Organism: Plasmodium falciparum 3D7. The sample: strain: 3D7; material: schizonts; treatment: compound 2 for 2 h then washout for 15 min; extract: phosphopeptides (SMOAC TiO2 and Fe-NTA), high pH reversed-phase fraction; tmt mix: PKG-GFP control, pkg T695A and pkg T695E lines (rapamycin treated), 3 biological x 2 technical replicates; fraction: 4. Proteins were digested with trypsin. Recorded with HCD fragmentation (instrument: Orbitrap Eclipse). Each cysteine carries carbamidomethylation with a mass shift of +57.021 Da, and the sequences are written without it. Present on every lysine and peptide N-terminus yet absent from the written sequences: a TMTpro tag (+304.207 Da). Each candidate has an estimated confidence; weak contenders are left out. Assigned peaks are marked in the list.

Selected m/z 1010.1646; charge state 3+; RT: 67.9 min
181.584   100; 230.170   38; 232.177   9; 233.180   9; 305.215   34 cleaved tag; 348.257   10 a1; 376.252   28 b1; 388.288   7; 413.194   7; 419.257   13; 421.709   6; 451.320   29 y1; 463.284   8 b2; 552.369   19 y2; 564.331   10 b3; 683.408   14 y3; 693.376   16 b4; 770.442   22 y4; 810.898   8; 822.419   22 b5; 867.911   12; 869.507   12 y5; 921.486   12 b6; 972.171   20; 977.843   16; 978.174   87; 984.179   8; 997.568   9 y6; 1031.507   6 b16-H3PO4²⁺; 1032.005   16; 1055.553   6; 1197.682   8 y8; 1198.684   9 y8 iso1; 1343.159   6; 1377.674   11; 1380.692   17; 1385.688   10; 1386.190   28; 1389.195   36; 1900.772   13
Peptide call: ASTEEVS[Phospho]QERSENSIQVSMTK
Est. probability: 55%
Runners-up: ASTEEVSQERS[Phospho]ENSIQVSMTK (prob. 40%)
Protein: Endonuclease ALBA3 (ALBA3, Q8IJX8)